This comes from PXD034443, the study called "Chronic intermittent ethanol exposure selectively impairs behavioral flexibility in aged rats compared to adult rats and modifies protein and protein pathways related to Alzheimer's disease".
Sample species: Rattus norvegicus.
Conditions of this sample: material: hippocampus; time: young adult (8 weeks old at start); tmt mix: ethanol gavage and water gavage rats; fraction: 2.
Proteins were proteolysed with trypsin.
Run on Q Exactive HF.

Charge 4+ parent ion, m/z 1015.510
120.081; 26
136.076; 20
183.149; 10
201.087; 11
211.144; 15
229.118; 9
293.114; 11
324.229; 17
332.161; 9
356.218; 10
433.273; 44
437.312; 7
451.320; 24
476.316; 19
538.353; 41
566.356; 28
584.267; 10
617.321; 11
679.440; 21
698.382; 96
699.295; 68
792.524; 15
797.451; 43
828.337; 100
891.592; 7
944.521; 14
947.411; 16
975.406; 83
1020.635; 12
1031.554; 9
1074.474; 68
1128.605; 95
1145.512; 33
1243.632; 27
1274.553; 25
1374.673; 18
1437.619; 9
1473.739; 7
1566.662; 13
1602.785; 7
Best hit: [TMTpro]-QC[Trioxidation]DEFVAEYEPLLLEILVEVMDPSFVC[Carbamidomethyl]SK[TMTpro]
Chance of being right: 0.90
Modified residues: a TMTpro tag on the N-terminus, trioxidation on C2, carbamidomethylation on C27 and a TMTpro tag on K29 | Formula: C169[13C]14H286N34[15N]4O58S3 | Monoisotopic mass: 4058.0111 Da | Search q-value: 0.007 | Order not shown by the fragments: P11-V18
Fragment assignments: immonium F = 120.081, immonium Y = 136.076, internal PL-CO = 183.149, internal AE = 201.087, internal PL = 211.144, internal VE = 229.118, internal EY = 293.114, internal PLL = 324.229, internal PSF = 332.161, internal LLE = 356.218, b1 = 433.273, internal PLLL = 437.312, y1 = 451.320, y2 = 538.353, internal PLLLE = 566.356, b2 = 584.267, internal PLLLEI = 679.440, y3 = 698.382, b3 = 699.295, y4 = 797.451, b4 = 828.337, y5 = 944.521, a5 = 947.411, b5 = 975.406, y6 = 1031.554, b6 = 1074.474, y7 = 1128.605, b7 = 1145.512, y8 = 1243.632, b8 = 1274.553, y9 = 1374.673, b9 = 1437.619, y10 = 1473.739, b10 = 1566.662, y11 = 1602.785